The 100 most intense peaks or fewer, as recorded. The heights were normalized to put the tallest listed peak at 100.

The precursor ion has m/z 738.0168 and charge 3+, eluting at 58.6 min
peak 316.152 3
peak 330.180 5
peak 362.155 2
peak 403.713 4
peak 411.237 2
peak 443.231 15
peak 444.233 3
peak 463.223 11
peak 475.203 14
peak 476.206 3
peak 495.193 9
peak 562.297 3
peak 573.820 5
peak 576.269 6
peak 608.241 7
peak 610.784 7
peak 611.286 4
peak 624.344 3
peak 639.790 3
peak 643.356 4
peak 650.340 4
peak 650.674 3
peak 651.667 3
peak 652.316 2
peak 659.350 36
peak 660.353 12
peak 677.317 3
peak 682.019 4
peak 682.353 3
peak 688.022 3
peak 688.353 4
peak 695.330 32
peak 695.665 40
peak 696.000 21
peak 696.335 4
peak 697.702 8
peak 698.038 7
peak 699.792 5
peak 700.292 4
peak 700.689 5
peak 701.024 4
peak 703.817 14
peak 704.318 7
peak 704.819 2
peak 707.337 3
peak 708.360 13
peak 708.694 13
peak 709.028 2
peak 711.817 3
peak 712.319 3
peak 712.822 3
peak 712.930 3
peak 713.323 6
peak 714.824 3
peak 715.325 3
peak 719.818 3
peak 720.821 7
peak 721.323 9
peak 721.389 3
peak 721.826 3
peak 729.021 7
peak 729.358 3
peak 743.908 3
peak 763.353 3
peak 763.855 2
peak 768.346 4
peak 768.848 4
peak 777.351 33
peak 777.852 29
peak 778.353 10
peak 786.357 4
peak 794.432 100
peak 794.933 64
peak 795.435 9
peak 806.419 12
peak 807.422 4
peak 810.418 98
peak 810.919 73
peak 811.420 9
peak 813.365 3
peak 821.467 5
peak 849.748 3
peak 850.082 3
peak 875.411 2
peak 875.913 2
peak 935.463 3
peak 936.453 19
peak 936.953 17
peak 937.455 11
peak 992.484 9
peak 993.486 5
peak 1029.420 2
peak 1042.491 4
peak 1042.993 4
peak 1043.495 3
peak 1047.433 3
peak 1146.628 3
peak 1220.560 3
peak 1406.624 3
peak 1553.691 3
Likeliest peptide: GAPDPRVDDDS[Dehydrated]LGEFPVSNSR (15%) / GAPDPRVD[Dehydrated]DDSLGEFPVSNSR (10%) / GAPDPRVDD[Dehydrated]DSLGEFPVSNSR (10%) / GAPDPRVDDD[Dehydrated]SLGEFPVSNSR (10%)
Too few site-determining ions to place the modification firmly.
Precursor neutral mass: 2211.029 Da
Peak identities, taking the likeliest candidate:
y5: 562.297
y6: 659.350
y6²⁺: 330.180
y7: 806.419
y7²⁺: 403.713
y8: 935.463
y9: 992.484
y17²⁺: 936.453
y19²⁺: 1042.491
y19³⁺: 695.330
b12: 1220.560
b12²⁺: 610.784
b14: 1406.624
b14²⁺: 703.817
b15: 1553.691
b15²⁺: 777.351
b17²⁺: 875.411
b15-H2O²⁺: 768.346
b12²⁺ isotope: 611.286
y6 isotope: 660.353
y19³⁺ isotope: 695.665
y19³⁺ 2nd isotope: 696.000
y19³⁺ 3rd isotope: 696.335
b14²⁺ isotope: 704.318
b14²⁺ 2nd isotope: 704.819
b15-H2O²⁺ isotope: 768.848
b15²⁺ isotope: 777.852
b15²⁺ 2nd isotope: 778.353
y7 isotope: 807.422
b17²⁺ isotope: 875.913
y17²⁺ isotope: 936.953
y17²⁺ 2nd isotope: 937.455
y9 isotope: 993.486
y19²⁺ isotope: 1042.993
y19²⁺ 2nd isotope: 1043.495

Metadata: Sample: Mus musculus. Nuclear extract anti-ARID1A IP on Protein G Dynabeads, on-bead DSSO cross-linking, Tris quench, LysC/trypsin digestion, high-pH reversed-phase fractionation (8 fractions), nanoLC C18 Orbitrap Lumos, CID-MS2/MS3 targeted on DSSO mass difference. Experimental condition: strain: mouse embryonic stem cells; material: nuclear extract; treatment: DSSO cross-linking; extract: anti-ARID1A immunoprecipitation, high-pH reversed-phase fractionated. Digest: trypsin. For these measurements the instrument was Orbitrap Fusion Lumos and fragmentation was done by CID.